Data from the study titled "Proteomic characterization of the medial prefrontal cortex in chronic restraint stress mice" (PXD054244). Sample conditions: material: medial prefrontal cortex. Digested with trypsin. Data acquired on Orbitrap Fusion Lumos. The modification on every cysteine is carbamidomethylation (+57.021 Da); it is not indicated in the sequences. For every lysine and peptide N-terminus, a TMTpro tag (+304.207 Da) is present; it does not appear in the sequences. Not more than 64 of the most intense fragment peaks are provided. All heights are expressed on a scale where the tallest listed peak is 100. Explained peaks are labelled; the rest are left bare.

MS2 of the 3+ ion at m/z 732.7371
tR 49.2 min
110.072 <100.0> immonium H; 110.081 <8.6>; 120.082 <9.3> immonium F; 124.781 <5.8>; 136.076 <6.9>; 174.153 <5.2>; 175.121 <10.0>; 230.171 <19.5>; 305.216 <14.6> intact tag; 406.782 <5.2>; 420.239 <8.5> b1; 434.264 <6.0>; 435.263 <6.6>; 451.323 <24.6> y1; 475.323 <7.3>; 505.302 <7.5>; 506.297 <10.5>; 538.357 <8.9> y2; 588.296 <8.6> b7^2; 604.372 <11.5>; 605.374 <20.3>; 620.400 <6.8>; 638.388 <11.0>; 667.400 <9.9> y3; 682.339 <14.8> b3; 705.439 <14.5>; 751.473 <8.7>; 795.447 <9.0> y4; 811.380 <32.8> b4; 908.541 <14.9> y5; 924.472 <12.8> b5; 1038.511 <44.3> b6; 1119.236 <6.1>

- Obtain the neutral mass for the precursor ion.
  First m/z − 1.00728, then × 3: 2195.189 Da.

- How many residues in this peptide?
  13 residues in total.

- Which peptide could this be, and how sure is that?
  {"DFDELNHILQESK": "99%"}

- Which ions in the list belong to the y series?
  y1, y2, y3, y4 and y5.